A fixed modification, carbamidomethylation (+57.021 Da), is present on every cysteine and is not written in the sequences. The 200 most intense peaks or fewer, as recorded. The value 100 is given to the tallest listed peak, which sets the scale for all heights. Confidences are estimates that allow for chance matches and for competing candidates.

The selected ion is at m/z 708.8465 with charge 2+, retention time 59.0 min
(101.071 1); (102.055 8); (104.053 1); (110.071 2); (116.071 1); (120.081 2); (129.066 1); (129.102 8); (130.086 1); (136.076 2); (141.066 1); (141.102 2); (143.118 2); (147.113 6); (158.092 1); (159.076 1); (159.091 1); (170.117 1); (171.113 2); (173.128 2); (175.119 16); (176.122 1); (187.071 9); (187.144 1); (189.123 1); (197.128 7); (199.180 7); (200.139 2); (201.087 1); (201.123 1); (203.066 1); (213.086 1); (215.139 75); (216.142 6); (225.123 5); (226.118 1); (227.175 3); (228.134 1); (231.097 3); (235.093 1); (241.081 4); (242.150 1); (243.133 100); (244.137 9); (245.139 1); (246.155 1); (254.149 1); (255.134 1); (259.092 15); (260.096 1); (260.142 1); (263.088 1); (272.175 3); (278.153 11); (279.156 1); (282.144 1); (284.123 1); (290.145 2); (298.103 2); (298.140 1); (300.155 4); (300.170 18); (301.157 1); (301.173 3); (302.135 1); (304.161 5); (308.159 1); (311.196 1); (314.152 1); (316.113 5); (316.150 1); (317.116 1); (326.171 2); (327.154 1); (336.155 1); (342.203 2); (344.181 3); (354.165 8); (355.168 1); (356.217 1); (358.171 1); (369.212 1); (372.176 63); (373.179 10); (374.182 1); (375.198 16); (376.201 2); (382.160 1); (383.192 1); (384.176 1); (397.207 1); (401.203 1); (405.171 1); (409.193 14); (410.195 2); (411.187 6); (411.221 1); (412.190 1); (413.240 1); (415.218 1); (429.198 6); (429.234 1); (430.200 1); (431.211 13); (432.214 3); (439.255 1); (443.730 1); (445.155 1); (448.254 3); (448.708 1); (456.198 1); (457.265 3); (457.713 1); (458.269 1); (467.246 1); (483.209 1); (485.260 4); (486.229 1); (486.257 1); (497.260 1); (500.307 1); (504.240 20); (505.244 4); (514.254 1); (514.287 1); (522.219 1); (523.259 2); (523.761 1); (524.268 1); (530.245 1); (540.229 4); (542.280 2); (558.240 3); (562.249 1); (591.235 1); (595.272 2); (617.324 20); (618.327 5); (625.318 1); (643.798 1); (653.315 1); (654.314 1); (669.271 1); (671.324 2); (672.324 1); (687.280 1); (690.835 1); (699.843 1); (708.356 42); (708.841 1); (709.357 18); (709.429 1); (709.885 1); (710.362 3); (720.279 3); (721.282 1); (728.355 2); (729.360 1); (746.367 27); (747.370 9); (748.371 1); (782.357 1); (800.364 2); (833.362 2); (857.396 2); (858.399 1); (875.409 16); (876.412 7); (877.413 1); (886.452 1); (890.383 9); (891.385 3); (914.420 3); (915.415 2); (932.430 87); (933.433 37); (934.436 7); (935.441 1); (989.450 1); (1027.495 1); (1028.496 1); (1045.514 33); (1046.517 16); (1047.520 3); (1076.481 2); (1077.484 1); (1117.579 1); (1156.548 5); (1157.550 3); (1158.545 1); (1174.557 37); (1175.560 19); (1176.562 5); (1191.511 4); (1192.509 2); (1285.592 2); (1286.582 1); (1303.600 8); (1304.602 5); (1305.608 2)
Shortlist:
- IEELGEEIEAER [99%]
Modifications: none
Elemental formula: C59H97N15O25
Cleavages seen: 11 of 11
Species: Homo sapiens
Measured neutral mass: 1415.678 Da
Residues the ladder does not order: none
Assignments:
243.133: b2
932.430: y8
215.139: a2
372.176: b3
933.433: y8 iso1
1174.557: y10
1045.514: y9
746.367: y6
617.324: y5
504.240: y4
1175.560: y10 iso1
875.409: y7
375.198: y3
1046.517: y9 iso1
175.119: y1
259.092: internal-EE
373.179: b3 iso1
244.137: b2 iso1
187.071: internal-GE
747.370: y6 iso1
102.055: imm(E)
354.165: b3-H2O
1303.600: y11
934.436: y8 iso2
876.412: y7 iso1
216.142: a2 iso1
429.198: internal-EELG
1176.562: y10 iso2
1156.548: y10-H2O
1304.602: y11 iso1
304.161: y2
316.113: internal-GEE
618.327: y5 iso1
225.123: b2-H2O
300.155: internal-ELG
485.260: b4
241.081: internal-EE-H2O
505.244: y4 iso1
1047.520: y9 iso2
914.420: y8-H2O
344.181: a3
457.265: a4
1157.550: y10-H2O iso1
231.097: internal-EE-CO
171.113: internal-LG
728.355: y6-H2O
800.364: b7
671.324: b6
542.280: b5
1285.592: y11-H2O
298.103: internal-GEE-H2O
376.201: y3 iso1
143.118: internal-LG-CO
523.259: y9(2+)
1305.608: y11 iso2
857.396: y7-H2O
514.287: a5
748.371: y6 iso2
260.096: internal-EE iso1
486.229: y4-H2O
699.843: parent-H2O(2+)
653.315: b6-H2O
523.761: y9(2+) iso1
457.713: y8-H2O(2+)
430.200: internal-EELG iso1
355.168: b3-H2O iso1
782.357: b7-H2O
245.139: b2 iso2
158.092: y1-NH3
1027.495: y9-H2O
159.076: internal-GE-CO
317.116: internal-GEE iso1
1028.496: y9-H2O iso1
654.314: b6-H2O iso1
358.171: y3-NH3
374.182: b3 iso2
176.122: y1 iso1
1158.545: y10-H2O iso2
282.144: internal-ELG-H2O
729.360: y6-H2O iso1
201.087: internal-EA
458.269: a4 iso1
877.413: y7 iso2
672.324: b6 iso1
935.441: y8 iso3
858.399: y7-H2O iso1
301.157: internal-ELG iso1
708.841: parent(2+)
514.254: y9-H2O(2+)
467.246: b4-H2O

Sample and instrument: Organism(s): Homo sapiens. Sample conditions: method: strong cation exchange fractionation; extract: strong cation exchange peptide fraction; fraction: SCX fraction X. Protease: trypsin. Fragmentation method: HCD.